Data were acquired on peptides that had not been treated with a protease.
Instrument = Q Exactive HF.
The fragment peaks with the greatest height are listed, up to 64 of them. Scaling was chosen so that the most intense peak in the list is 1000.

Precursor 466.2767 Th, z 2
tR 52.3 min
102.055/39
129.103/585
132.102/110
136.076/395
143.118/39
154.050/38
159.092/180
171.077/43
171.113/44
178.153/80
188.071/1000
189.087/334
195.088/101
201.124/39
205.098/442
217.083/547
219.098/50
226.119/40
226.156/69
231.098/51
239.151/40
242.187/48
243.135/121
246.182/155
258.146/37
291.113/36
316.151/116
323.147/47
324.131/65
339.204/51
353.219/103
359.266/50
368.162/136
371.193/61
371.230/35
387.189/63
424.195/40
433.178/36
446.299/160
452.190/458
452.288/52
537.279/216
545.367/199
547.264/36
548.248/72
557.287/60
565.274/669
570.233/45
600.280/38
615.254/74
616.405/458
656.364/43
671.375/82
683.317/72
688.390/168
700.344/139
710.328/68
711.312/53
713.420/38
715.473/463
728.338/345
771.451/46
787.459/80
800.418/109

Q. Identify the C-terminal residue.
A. The residue is valine (V).

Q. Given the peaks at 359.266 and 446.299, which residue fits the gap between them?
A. The residue mass of serine (S) is 87.032, which matches the gap of 87.033.

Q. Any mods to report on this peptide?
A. Nope.

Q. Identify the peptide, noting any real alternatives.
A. SEVAVSIKV, probability 0.99

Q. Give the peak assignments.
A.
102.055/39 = immonium E
129.103/585 = unknown
132.102/110 = unknown
136.076/395 = unknown
143.118/39 = unknown
154.050/38 = unknown
159.092/180 = unknown
171.077/43 = unknown
171.113/44 = unknown
178.153/80 = unknown
188.071/1000 = unknown
189.087/334 = a2
195.088/101 = unknown
201.124/39 = unknown
205.098/442 = unknown
217.083/547 = b2
219.098/50 = unknown
226.119/40 = unknown
226.156/69 = unknown
231.098/51 = unknown
239.151/40 = unknown
242.187/48 = unknown
243.135/121 = unknown
246.182/155 = y2
258.146/37 = AVS internal
291.113/36 = unknown
316.151/116 = b3
323.147/47 = unknown
324.131/65 = unknown
339.204/51 = unknown
353.219/103 = unknown
359.266/50 = y3
368.162/136 = unknown
371.193/61 = unknown
371.230/35 = AVSI internal
387.189/63 = b4
424.195/40 = unknown
433.178/36 = unknown
446.299/160 = y4
452.190/458 = unknown
452.288/52 = unknown
537.279/216 = unknown
545.367/199 = y5
547.264/36 = unknown
548.248/72 = unknown
557.287/60 = unknown
565.274/669 = unknown
570.233/45 = unknown
600.280/38 = unknown
615.254/74 = unknown
616.405/458 = y6
656.364/43 = unknown
671.375/82 = unknown
683.317/72 = unknown
688.390/168 = unknown
700.344/139 = unknown
710.328/68 = unknown
711.312/53 = unknown
713.420/38 = unknown
715.473/463 = y7
728.338/345 = unknown
771.451/46 = unknown
787.459/80 = unknown
800.418/109 = unknown

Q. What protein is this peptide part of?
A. Zinc finger protein 292 (ZNF292, O60281), residues 933 to 941.